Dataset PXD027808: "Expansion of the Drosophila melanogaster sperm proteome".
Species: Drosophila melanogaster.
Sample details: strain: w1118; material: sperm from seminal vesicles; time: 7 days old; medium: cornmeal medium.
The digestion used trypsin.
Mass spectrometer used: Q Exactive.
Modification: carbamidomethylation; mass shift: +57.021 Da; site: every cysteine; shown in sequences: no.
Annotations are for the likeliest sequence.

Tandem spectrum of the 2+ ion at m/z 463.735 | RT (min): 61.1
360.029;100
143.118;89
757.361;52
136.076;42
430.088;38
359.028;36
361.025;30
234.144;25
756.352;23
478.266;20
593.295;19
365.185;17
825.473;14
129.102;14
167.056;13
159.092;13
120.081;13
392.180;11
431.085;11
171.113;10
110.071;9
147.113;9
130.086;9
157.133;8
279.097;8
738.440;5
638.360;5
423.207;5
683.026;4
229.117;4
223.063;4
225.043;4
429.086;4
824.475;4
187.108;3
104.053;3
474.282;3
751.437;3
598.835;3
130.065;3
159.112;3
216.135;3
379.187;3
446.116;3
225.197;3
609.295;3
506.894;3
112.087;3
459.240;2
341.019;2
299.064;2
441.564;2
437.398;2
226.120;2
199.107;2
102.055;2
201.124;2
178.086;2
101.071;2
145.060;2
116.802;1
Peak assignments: 147.113 y1+, 234.144 y2+, 365.185 y3+, 478.266 y4+, 593.295 y5+, 756.352 y6+, 171.113 b2+, 129.102 y1-H2O+, 130.086 y1-NH3+, 216.135 y2-H2O+, 143.118 a2+, 392.180 int IYD, 104.053 imm(M), 136.076 imm(Y)
Peptide candidates:
1. GIYDIMSK (0.99)
Modifications: none | Share of listed intensity explained: 40% | Bonds covered: 6 of 7 | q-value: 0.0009